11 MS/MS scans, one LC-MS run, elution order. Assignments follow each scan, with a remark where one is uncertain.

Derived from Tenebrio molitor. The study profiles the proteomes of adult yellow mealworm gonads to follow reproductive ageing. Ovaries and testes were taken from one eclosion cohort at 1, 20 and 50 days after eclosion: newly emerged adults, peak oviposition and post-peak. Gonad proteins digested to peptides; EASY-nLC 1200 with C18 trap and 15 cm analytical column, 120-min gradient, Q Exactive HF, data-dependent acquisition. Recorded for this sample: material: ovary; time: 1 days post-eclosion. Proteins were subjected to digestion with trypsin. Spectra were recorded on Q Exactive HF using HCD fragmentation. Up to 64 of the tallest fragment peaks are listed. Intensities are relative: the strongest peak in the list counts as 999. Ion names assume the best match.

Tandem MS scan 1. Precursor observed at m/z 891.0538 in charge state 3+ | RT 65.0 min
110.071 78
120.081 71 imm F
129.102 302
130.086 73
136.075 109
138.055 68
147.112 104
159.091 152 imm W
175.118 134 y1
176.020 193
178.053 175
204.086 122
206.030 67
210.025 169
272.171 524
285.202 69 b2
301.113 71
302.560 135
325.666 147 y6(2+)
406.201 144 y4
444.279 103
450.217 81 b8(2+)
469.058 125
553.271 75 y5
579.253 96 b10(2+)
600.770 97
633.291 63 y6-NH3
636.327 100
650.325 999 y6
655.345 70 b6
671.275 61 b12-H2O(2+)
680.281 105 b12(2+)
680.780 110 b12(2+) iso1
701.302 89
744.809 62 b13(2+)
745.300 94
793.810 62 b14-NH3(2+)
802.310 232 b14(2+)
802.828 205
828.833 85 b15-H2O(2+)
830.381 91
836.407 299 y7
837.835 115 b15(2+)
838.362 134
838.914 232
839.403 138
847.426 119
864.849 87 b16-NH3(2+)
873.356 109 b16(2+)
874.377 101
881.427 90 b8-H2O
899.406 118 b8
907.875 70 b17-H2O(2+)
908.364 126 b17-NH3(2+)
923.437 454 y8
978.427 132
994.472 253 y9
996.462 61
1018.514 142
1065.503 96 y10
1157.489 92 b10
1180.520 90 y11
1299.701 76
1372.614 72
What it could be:
1) RKPSADEDEESDEDAASWPFSSGR as its M+3 isotope, probability 99%
Bonds covered: 14 of 23 | Species: Tenebrio molitor | Precursor neutral mass: 2670.140 Da (M+3 peak)

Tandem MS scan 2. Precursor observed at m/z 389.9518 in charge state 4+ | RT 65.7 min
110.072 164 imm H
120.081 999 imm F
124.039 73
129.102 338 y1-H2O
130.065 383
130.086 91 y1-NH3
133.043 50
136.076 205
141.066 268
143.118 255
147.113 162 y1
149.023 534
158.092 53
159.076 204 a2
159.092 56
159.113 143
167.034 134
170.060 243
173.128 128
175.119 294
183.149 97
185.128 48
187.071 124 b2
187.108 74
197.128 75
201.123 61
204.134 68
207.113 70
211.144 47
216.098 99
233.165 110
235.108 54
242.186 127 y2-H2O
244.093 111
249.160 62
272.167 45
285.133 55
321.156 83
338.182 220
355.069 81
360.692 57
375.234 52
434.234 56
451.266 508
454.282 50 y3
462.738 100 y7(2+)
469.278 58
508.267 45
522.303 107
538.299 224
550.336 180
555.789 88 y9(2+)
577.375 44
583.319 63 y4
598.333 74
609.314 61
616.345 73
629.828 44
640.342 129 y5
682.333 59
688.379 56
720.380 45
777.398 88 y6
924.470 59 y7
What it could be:
1) GEIFSVFHGEH[Carbamidomethyl]LK, probability 70%
2) GEIFSVFHGE[Carbamidomethyl]HLK, probability 5%
Precursor neutral mass: 1555.778 Da

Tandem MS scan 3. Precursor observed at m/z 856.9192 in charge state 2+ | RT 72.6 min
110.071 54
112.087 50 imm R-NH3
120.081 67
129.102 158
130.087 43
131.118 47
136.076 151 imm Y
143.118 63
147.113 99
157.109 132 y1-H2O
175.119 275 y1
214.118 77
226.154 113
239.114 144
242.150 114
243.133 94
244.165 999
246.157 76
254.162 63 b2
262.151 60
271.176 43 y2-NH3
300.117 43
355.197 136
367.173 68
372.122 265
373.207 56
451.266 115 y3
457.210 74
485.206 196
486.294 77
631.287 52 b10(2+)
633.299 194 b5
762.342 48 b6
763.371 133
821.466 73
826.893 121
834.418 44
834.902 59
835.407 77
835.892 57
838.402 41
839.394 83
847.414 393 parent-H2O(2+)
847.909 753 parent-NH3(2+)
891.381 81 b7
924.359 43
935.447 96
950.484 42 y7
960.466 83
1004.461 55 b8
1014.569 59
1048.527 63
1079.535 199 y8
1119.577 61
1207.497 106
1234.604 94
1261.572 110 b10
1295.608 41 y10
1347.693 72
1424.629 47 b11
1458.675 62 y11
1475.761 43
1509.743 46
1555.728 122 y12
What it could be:
1) RPYTDEELQEYIR as its M+1 isotope, probability 99%
Bonds covered: 10 of 12 | Species: Tenebrio molitor | Precursor neutral mass: 1711.824 Da (M+1 peak)

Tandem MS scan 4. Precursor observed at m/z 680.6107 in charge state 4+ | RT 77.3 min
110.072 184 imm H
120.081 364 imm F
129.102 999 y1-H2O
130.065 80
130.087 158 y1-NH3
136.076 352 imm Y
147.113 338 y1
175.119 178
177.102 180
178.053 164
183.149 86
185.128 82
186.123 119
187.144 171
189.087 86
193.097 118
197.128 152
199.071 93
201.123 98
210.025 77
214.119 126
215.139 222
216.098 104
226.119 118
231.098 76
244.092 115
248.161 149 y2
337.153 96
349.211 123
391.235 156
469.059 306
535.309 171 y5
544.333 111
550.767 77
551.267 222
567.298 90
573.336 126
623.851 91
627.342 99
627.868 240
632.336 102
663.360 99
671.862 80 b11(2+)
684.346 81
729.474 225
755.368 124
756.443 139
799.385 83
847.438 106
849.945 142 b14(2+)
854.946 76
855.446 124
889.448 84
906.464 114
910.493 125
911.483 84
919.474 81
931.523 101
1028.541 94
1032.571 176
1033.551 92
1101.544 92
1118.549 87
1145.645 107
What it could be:
1) LKELGYKPEFHQLDINEQSSITK as its M+2 isotope, probability 90%
Bonds covered: 5 of 22 | Species: Tenebrio molitor | Precursor neutral mass: 2718.414 Da (M+2 peak)

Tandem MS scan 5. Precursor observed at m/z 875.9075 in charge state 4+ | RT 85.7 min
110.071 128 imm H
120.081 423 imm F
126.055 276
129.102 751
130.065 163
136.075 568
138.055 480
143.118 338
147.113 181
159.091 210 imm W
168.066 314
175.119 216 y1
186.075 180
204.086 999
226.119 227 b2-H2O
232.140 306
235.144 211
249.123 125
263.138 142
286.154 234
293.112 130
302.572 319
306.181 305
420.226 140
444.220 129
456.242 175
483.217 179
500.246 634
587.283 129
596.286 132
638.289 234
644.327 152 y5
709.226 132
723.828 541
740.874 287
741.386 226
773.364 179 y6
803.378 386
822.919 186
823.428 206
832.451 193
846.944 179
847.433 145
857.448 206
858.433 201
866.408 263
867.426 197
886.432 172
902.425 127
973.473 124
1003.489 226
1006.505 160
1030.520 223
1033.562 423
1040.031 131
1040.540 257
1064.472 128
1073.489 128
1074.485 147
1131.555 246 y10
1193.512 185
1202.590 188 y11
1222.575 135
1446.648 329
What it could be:
1) DKGAVTPVKDQGQC[Carbamidomethyl]GSC[Carbamidomethyl]WSFSATGSLEGQHFR as its M+3 isotope, probability 60%
Precursor neutral mass: 3499.601 Da (M+3 peak)

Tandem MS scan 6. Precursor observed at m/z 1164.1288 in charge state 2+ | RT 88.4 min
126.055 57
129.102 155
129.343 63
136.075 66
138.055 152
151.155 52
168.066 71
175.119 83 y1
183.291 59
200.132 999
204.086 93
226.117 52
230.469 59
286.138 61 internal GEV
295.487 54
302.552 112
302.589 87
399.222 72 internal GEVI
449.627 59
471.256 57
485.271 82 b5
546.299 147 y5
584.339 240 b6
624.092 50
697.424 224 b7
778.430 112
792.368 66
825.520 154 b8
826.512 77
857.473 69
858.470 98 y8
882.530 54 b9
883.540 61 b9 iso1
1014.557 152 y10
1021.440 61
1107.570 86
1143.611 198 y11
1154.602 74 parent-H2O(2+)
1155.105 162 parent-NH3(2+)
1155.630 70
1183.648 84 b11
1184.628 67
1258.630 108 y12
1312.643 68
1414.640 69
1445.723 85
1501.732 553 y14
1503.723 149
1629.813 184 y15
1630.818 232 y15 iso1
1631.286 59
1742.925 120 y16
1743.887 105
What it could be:
1) IGKGEVIKGWDEGVAQLSVGQR as its M+1 isotope, probability 99%
Bonds covered: 11 of 21 | Species: Tenebrio molitor | Precursor neutral mass: 2326.243 Da (M+1 peak)

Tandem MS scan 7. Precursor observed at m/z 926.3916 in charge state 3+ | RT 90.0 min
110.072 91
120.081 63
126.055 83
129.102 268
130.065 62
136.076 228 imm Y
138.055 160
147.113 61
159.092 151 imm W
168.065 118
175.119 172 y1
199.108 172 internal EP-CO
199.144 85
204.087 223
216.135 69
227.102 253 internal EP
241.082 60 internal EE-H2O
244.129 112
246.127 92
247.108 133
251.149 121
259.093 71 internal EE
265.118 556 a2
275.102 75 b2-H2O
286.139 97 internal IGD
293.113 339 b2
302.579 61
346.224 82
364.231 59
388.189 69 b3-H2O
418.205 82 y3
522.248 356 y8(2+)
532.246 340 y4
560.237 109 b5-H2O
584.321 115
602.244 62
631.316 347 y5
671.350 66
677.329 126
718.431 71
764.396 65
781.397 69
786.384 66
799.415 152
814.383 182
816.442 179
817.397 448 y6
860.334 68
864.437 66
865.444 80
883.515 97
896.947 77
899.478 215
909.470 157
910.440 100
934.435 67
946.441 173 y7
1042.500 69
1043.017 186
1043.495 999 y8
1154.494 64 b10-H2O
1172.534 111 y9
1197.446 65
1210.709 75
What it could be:
1) EYIGDMYKGDDGEEEPEWVNNER as its M+3 isotope, probability 90%
Bonds covered: 9 of 22 | Species: Tenebrio molitor | Precursor neutral mass: 2776.153 Da (M+3 peak)

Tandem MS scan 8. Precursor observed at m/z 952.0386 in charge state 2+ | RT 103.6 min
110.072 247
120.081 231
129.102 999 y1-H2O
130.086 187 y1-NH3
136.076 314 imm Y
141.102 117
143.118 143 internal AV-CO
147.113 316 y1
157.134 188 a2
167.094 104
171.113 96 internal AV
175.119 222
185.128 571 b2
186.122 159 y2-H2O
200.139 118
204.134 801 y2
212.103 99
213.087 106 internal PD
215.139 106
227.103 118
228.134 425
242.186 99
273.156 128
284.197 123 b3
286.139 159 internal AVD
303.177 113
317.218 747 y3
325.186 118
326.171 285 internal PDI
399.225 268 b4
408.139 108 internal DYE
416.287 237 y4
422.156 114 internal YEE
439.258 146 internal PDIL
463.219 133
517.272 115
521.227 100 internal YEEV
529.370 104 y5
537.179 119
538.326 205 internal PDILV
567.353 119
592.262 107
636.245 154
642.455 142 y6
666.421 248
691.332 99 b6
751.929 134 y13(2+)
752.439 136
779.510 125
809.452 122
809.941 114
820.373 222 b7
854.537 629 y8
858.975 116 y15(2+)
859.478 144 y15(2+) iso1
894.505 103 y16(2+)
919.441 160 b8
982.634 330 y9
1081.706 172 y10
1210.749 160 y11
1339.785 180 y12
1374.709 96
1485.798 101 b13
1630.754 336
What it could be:
1) LAVDYEEVKPDILVLGK as its M+2 isotope, probability 99%
Bonds covered: 15 of 16 | Species: Tenebrio molitor | Precursor neutral mass: 1902.063 Da (M+2 peak)

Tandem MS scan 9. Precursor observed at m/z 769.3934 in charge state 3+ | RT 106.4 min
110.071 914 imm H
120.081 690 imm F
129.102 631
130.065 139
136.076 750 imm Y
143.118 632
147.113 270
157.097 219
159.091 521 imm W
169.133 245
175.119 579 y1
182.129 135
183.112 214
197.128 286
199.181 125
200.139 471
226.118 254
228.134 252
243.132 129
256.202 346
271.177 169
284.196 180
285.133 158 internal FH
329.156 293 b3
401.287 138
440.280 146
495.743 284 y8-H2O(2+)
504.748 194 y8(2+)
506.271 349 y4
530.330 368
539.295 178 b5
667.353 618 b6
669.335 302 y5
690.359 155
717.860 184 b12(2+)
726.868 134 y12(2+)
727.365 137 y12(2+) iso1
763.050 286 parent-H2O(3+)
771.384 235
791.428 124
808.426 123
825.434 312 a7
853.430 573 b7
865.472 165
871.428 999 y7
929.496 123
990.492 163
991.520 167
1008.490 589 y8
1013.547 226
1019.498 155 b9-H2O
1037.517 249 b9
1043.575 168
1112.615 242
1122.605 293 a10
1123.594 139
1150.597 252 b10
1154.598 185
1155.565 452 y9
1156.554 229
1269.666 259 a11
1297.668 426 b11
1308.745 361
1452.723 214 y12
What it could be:
1) GRDPIQWPSIFHTTYPFSR as its M+1 isotope, probability 99%
Bonds covered: 11 of 18 | Species: Tenebrio molitor | Precursor neutral mass: 2305.158 Da (M+1 peak)

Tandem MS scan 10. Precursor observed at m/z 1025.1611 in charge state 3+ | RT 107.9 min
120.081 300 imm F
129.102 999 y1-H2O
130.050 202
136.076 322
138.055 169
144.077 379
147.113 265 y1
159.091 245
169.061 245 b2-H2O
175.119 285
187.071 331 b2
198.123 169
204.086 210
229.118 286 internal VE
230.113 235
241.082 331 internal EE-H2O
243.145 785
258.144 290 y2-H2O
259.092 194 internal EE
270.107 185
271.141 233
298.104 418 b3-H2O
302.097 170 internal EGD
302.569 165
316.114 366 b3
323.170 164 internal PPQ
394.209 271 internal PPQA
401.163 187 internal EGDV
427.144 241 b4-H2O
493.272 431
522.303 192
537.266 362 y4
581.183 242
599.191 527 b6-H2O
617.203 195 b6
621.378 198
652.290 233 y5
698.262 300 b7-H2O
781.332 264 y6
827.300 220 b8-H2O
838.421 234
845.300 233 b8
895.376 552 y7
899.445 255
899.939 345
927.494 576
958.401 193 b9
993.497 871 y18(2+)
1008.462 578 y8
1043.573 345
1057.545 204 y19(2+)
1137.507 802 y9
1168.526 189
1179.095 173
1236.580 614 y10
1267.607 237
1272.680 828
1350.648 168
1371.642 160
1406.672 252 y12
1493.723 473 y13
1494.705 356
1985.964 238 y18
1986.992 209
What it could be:
1) EGEEGDVEIKPPQAVSGLVELNEDNFEK as its M+2 isotope, probability 98%
Bonds covered: 16 of 27 | Species: Tenebrio molitor | Precursor neutral mass: 3072.461 Da (M+2 peak)

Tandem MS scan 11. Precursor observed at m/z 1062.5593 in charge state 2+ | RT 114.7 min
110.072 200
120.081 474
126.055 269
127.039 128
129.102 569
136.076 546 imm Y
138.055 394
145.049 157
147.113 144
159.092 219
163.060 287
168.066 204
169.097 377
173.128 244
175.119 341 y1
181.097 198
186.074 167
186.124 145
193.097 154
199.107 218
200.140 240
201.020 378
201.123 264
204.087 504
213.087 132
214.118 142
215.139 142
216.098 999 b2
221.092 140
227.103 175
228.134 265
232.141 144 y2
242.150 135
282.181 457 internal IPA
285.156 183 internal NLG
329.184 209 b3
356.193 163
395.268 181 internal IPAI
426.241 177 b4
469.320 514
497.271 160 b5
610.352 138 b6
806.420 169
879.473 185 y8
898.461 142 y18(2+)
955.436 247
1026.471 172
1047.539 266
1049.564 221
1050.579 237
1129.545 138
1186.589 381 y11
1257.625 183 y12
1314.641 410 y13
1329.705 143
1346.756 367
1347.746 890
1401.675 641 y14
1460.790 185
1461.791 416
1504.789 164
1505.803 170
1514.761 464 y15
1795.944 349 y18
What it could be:
1) SQIPAILSGAGSYGSLYNLGR, probability 99%
Error: +1.4 ppm | Bonds covered: 12 of 20 | Species: Tenebrio molitor | Precursor neutral mass: 2123.104 Da